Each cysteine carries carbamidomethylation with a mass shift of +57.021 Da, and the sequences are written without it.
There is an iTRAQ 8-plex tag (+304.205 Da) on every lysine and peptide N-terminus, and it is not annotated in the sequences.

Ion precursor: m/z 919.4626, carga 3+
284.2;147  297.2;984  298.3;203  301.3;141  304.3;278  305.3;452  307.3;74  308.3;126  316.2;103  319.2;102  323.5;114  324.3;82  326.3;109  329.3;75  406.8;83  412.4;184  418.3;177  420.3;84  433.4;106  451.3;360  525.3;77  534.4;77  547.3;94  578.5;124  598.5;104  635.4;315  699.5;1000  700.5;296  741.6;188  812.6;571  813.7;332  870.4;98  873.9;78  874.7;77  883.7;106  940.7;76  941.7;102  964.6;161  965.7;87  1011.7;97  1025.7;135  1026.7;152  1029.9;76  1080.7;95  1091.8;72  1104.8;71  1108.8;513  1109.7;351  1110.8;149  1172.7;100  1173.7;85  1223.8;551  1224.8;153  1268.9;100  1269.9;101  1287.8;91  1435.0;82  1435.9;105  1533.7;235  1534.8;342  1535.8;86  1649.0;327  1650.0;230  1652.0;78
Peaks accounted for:
m/z 451.3: y1
m/z 598.5: y2
m/z 699.5: y3
m/z 812.6: y4
m/z 406.8: y4^2+
m/z 940.7: y5
m/z 1011.7: y6
m/z 1108.8: y7
m/z 1223.8: y8
m/z 418.3: b1
m/z 578.5: b2
m/z 741.6: b3
m/z 1025.7: b6
m/z 1172.7: b7
m/z 1287.8: b8
m/z 1435.0: b9
m/z 1533.7: b10
m/z 1649.0: b11
m/z 1029.9: b15^2+
m/z 433.4: y1-18
m/z 1091.8: y7-17
m/z 883.7: a5
m/z 700.5: y3 isotope
m/z 813.7: y4 isotope
m/z 1109.7: y7 isotope
m/z 1173.7: b7 isotope
m/z 1224.8: y8 isotope
m/z 1650.0: b11 isotope
Peptide matches: {"LCYGLNM(ox)DFVDPAQITM(ox)K": "99%"}
PTMs: oxidation on M7 and oxidation on M17 | Chemical formula: C107[13C]14H194N28[15N]2O36S3 | Theoretical neutral mass: 2755.3845 Da | Bonds covered: 15 of 17 | Observed mass: 2755.366 Da

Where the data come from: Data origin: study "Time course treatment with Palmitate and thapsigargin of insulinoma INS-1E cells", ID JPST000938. organism=Rattus rattus. Recorded for this sample: material: INS-1E insulinoma cells; strain: INS-1E. Cleaved with trypsin. Instrument and fragmentation method: LTQ Orbitrap Velos, CID. Fragment m/z values are accurate only to about 0.5.